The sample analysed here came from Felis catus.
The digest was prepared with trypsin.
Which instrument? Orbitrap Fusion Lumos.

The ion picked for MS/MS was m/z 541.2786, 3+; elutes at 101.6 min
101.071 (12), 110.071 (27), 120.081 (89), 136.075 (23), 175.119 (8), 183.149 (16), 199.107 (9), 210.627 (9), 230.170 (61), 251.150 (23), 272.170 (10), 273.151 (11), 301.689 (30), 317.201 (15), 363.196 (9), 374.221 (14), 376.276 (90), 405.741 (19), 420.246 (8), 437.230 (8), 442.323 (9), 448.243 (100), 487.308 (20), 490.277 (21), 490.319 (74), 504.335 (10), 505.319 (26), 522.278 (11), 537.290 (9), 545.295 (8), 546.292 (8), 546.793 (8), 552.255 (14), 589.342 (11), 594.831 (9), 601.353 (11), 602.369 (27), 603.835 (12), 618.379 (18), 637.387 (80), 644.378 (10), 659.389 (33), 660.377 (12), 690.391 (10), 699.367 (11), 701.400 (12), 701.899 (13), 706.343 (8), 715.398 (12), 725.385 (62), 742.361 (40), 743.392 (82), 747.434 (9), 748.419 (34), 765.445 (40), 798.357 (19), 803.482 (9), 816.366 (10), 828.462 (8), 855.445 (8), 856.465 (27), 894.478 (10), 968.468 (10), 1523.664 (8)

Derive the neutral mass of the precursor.
The neutral mass is 1620.814 Da, from (m/z − 1.00728) × 3.

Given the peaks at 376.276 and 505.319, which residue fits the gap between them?
The peaks are 129.043 apart, matching glutamate (E) with residue mass 129.043.

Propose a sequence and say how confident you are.
- HLWDYTFGPEK[TMT6plex] [near certain]

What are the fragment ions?
376.276  y1 +K[TMT6plex]
505.319  y2 +E
602.369  y3 +P
301.689  y3(2+)
659.389  y4 +G
251.150  b2 +HL
437.230  b3 +W
552.255  b4 +D
816.366  b6 +YT
487.308  y2-H2O
798.357  b6-H2O
110.071  imm(H)
120.081  imm(F)
136.075  imm(Y)
230.170  tag ion

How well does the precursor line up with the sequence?
The calculated m/z equals 541.2786; accordingly, the error equals 0.0 ppm.

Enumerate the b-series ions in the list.
b2, b3, b4 and b6.

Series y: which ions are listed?
y1, y2, y3 and y4.

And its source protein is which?
Actin-related protein 2 (CORO2B, A0ABI7XA77), residues 142 to 152.